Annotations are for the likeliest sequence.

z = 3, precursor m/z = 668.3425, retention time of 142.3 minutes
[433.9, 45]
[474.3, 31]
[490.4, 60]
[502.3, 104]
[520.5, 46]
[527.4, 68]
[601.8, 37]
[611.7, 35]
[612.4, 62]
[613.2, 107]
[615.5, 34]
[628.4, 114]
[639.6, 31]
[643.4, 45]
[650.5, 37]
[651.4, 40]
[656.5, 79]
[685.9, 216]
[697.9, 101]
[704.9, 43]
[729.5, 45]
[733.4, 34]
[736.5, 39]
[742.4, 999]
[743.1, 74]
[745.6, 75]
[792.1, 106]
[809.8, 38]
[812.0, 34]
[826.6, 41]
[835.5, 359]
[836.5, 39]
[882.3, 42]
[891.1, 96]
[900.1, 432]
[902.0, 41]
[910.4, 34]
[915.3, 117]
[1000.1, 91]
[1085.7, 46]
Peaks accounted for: 729.5 [y6], 433.9 [y7²⁺], 490.4 [y8²⁺], 628.4 [y10²⁺], 685.9 [y11²⁺], 742.4 [y12²⁺], 792.1 [y13²⁺], 835.5 [y14²⁺], 900.1 [y15²⁺], 745.6 [b13²⁺], 809.8 [b14²⁺], 891.1 [y15-H2O²⁺], 502.3 [b5-H2O]
Assignment: GFESVIDYLLHSQEVTR[Label:13C(6)15N(4)] [99%]
Modified residues: a heavy SILAC label on R17
Molecular formula: C83[13C]6H137N19[15N]4O29
Precursor mass error: +1.1 ppm
Backbone bonds with an ion: 11 of 16
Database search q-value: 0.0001
Taxon: Staphylococcus aureus
Order not fixed by the main ion series: G1-F2, Y8-L9, S12-Q13, V15-R17

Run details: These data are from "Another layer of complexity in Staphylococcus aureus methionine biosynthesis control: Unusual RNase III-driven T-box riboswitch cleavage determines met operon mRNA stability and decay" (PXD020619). Sample origin: Staphylococcus aureus subsp. aureus str. Newman. Proteolytic enzyme: trypsin. Peptides were fragmented with CID. Fragment masses are of low resolution, good to about 0.5 m/z.